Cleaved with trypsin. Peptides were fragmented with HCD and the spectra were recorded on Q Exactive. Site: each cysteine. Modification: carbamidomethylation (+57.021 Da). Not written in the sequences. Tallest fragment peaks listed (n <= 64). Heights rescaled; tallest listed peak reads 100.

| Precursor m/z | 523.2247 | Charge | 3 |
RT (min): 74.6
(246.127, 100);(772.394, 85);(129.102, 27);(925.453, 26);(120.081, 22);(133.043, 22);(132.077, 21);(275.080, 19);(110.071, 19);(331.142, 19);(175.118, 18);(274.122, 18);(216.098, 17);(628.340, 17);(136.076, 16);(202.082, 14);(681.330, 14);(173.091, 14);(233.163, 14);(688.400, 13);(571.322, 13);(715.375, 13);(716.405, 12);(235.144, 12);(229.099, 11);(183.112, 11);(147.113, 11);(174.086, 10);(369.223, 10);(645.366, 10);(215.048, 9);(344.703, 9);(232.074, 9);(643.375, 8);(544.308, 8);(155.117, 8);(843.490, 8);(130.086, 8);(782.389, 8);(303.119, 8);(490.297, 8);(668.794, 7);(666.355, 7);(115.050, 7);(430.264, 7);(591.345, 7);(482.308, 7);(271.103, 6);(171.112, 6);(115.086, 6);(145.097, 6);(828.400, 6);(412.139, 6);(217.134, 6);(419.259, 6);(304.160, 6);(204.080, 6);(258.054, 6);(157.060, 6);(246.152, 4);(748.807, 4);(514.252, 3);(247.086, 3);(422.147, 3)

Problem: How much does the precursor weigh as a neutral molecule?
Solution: (m/z − 1.00728) × 3 = 1566.652 Da.

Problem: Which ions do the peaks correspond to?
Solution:
| m/z | ion |
|---|---|
| 175.118 | y1 +R |
| 681.330 | y6 |
| 828.400 | y7 +F |
| 925.453 | y8 +P |
| 668.794 | y11^2 +NCH |
| 748.807 | y12^2 +C |
| 232.074 | b2 +AC |
| 204.080 | a2 |
| 110.071 | H immonium |
| 120.081 | F immonium |
| 133.043 | C(cam) immonium |

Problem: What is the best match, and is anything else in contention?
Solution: ACNCHPFGTNSFR - confident, 99%
Likely interfering peptide: NCFIDDNPTASGKK, charge 3, m/z 522.91; its peaks: y1 147.113, b2 275.080, y4 419.259, b3 422.147, y5 490.297, y6 591.345, y7 688.400